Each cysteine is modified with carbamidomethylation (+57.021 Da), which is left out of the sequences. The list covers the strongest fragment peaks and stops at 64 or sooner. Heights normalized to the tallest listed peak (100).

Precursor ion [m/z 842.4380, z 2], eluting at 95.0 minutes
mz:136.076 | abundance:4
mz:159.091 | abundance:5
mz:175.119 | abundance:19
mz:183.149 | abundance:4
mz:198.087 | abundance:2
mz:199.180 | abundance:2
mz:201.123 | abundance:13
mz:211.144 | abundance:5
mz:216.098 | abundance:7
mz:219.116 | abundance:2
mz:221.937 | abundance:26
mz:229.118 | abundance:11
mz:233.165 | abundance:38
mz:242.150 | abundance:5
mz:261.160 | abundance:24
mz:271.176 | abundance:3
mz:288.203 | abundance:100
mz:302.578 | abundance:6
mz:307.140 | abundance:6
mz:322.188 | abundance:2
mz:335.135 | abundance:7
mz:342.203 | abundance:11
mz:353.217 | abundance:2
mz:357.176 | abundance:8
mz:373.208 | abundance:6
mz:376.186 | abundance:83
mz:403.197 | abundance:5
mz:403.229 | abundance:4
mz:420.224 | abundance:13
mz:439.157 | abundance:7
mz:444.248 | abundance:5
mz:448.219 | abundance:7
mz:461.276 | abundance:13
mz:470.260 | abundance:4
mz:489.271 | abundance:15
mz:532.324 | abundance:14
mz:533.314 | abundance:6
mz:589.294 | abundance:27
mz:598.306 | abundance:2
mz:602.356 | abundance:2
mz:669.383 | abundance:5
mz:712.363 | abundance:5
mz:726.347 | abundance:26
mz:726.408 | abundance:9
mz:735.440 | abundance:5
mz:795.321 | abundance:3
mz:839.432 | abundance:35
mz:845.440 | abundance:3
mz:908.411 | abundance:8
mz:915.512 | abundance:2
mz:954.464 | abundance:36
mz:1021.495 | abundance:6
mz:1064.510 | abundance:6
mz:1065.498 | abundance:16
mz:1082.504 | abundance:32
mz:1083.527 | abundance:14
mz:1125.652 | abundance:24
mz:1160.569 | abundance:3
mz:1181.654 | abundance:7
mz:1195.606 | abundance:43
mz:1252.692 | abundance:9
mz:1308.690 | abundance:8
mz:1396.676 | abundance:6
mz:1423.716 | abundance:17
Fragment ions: 175.119 is y1; 288.203 is y2; 403.229 is y3; 589.294 is y5; 726.347 is y6; 839.432 is y7; 420.224 is y7++; 954.464 is y8; 1195.606 is y10; 598.306 is y10++; 1308.690 is y11; 1423.716 is y12; 712.363 is y12++; 261.160 is b2; 376.186 is b3; 489.271 is b4; 602.356 is b5; 845.440 is b7; 1396.676 is b12; 271.176 is y2-NH3; 1064.510 is y9-H2O; 1065.498 is y9-NH3; 233.165 is a2; 461.276 is a4; 201.123 is LD-CO internal; 229.118 is LD internal; 242.150 is LQ internal; 342.203 is LDI internal; 357.176 is LQD internal; 439.157 is HGED internal; 470.260 is DILQ internal
Best candidate: FLDILQDLHGEDIR
ID confidence: confident
Competing matches: nothing close
Chemical formula: C75H118N20O24 | Theoretical neutral mass: 1682.8628 Da | Precursor error: -0.8 ppm | Cleavages seen: 11 of 13 | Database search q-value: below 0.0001 | Protein match: phosphoenolpyruvate carboxylase (KK1_024667, A0A151SEN4) | Location: 41-54 | Organism: Cajanus cajan

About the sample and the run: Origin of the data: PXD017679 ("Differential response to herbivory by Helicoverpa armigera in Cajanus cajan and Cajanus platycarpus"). Species of origin: Cajanus cajan. Sample conditions: material: leaf. Cleavage enzyme: trypsin. The instrument in this experiment was Q Exactive HF.